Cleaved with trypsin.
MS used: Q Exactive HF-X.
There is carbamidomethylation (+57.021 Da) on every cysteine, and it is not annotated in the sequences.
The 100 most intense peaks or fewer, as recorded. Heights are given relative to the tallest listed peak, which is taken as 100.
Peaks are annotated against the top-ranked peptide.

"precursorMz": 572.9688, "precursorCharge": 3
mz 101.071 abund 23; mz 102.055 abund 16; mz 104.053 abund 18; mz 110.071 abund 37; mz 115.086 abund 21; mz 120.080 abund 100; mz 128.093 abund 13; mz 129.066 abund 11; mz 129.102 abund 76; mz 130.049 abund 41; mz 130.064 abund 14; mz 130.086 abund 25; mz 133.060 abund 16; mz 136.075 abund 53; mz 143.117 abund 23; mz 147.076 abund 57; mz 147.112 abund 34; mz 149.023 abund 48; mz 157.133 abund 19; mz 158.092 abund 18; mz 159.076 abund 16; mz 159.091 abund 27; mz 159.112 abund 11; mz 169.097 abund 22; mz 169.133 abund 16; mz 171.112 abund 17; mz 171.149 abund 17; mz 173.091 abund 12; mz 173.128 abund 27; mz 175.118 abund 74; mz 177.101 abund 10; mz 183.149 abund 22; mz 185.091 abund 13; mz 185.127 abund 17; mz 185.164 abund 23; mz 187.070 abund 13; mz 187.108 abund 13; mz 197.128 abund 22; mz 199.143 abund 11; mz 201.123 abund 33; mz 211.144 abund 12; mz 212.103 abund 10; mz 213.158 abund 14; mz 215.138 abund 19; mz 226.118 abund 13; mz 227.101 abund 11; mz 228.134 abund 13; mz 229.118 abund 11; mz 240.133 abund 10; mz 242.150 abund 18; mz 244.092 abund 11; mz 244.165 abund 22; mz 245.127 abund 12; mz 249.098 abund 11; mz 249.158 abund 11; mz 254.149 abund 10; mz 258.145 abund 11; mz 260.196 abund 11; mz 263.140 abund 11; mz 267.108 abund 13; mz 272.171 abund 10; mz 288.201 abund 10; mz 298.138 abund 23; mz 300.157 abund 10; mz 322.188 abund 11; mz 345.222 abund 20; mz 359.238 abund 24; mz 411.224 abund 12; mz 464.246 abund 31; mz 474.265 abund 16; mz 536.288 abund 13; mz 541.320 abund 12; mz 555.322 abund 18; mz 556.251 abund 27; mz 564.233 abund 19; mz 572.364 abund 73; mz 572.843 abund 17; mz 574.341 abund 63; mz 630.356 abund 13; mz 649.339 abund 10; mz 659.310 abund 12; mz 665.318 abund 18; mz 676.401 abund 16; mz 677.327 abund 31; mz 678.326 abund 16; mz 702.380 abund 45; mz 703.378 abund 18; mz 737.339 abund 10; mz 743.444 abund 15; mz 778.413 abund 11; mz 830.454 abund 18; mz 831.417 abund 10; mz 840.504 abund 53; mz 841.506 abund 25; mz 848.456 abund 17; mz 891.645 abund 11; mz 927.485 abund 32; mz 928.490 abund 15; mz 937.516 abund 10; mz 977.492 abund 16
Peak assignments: 175.118 y1; 288.201 y2; 359.238 y3; 474.265 y4; 702.380 y6; 927.485 y8; 464.246 y8++; 267.108 b2; 564.233 b5; 677.327 b6; 158.092 y1-NH3; 555.322 y5-H2O; 249.098 b2-H2O; 659.310 b6-H2O; 102.055 a1; 298.138 int PAE; 300.157 int DAL; 411.224 int PAEI; 101.071 immonium Q; 110.071 immonium H; 678.326 b6 isotope; 703.378 y6 isotope; 928.490 y8 isotope
Rank 1: EHPAEILPQEVDALR, probability 99%
Molecular formula: C75H121N21O25
Monoisotopic mass: 1715.8842 Da
Precursor error: +0.2 ppm
Intensity explained: 24%
Cleavages seen: 9 of 14
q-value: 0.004
Neutral mass: 1715.885 Da